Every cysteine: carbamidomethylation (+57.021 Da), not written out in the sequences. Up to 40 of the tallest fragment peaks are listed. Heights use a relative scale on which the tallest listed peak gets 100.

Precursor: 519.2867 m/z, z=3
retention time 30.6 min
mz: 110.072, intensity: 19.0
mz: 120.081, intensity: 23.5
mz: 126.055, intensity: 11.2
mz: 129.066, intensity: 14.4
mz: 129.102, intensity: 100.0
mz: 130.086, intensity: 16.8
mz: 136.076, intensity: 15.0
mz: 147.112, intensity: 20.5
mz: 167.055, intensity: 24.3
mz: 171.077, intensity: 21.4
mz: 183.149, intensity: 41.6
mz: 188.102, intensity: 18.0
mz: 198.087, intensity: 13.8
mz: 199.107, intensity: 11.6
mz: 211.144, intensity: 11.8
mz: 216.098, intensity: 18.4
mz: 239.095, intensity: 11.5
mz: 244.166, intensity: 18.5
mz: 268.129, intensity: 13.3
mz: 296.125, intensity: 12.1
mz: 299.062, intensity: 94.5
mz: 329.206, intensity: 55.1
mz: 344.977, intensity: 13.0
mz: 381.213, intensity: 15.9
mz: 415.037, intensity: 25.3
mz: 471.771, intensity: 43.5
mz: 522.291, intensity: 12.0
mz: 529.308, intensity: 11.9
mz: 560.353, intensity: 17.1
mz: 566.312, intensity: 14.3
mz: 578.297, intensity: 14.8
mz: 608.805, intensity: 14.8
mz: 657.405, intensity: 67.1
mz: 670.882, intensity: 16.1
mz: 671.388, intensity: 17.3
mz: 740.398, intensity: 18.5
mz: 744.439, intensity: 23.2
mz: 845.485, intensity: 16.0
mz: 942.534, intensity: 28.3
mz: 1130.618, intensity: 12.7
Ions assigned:
129.102 → y1-H2O
130.086 → y1-NH3
147.112 → y1
183.149 → internal PI-CO
188.102 → a2
198.087 → b2-H2O
199.107 → internal TP
211.144 → internal PI
216.098 → b2
296.125 → b3-NH3
329.206 → y6(2+)
471.771 → y9(2+)
522.291 → y10(2+)
560.353 → y5
657.405 → y6
670.882 → y13(2+)
671.388 → y13(2+) iso1
744.439 → y7
845.485 → y8
942.534 → y9
1130.618 → y11
Hits:
1) QSPISTPTSPGSLRK [firm, 99%]
PTMs: none | Calculated monoisotopic mass: 1554.8366 Da | Precursor error: +1.1 ppm | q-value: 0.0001 | Residues whose order the peaks leave open: Q1-S2, P3-I4, G11-R14

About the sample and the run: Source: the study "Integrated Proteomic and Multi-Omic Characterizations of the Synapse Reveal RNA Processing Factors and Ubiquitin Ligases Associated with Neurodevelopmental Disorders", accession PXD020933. The study's record names Homo sapiens and Mus musculus. Conditions of this sample: material: fetal cortex; time: third trimester; extract: postsynaptic density fraction. Protease used: trypsin. Fragmentation by HCD; spectra measured on Q Exactive.